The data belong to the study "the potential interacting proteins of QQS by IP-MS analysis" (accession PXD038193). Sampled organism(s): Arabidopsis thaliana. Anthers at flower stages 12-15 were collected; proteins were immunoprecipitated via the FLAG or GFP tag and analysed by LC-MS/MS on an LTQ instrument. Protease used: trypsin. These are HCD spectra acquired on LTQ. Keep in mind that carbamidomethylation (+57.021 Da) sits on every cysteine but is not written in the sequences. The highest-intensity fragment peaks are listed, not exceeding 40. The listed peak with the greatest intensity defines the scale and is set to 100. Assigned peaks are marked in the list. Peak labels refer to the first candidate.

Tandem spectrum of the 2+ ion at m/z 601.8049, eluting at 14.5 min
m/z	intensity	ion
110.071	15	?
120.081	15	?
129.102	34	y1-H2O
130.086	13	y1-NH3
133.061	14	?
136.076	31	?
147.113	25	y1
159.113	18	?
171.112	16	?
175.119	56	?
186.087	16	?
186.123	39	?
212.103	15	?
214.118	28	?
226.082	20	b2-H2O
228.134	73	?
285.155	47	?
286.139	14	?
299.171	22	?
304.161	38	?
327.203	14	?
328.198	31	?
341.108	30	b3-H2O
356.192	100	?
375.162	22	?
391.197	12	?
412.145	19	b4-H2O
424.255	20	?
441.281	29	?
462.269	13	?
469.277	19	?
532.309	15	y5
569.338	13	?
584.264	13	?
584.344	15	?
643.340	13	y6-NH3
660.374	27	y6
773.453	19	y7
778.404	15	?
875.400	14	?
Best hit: ENDAIQNASLK
Confidence: highly likely
Close rivals: -
Modified residues: none | Formula: C49H83N15O20 | Calculated monoisotopic mass: 1201.5939 Da | Precursor mass error: +1.1 ppm | Observed mass: 1201.595 Da | Stretches of unproven order: E1-A4, N7-L10